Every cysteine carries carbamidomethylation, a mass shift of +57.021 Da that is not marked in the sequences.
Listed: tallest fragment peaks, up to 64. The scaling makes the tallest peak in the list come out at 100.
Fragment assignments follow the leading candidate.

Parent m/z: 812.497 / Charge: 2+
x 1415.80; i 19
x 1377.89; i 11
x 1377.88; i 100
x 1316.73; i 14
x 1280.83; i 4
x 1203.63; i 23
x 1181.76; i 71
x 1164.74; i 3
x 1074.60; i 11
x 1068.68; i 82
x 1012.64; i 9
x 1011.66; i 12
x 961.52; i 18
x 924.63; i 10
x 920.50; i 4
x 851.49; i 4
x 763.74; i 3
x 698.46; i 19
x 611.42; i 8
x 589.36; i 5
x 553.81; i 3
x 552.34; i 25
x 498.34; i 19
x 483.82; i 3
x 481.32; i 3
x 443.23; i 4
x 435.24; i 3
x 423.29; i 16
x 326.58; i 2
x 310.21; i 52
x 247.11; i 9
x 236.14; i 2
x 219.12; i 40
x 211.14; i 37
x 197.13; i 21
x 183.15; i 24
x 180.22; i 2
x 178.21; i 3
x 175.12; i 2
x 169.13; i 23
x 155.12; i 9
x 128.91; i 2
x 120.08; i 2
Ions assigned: int. VP-CO 169.13 | y1 175.12 | int. LP-CO 183.15 | int. VP 197.13 | int. LP 211.14 | a2 219.12 | b2 247.11 | int. PVL 310.21 | b4 443.23 | y4-NH3 481.32 | y4 498.34 | y5 611.42 | y6 698.46 | y8 924.63 | y9 1011.66 | y10 1068.68 | y11-NH3 1164.74 | y11 1181.76 | y12 1280.83 | y13 1377.88
Assignment: M(ox)VPVLGSLLSLPIIR
Certainty: almost certain, 99%
Modifications: oxidation on M1
Molecular formula: C75H134N18O19S
Matched intensity: 74%
Backbone bonds with an ion: 10 of 14
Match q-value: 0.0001
Source protein: Vesicle transport protein GOT1B isoform X1 (LOC113505562, A0A7E5WTJ4)
Position in protein: 111-125
Order not fixed by the main ion series: M1-V2, P12-I14

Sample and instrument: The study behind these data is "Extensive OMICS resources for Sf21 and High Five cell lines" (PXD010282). Species listed for the study: Spodoptera frugiperda and Trichoplusia ni. Sample details: strain: High Five; material: cells; extract: tryptic peptides, high pH reversed-phase prefractionated; method: MaxQuant Andromeda peak list, HCD FTMS. Digestion protease: trypsin. These are deconvoluted peaks, so an ion of higher charge, the precursor included, can appear at its 1+ m/z.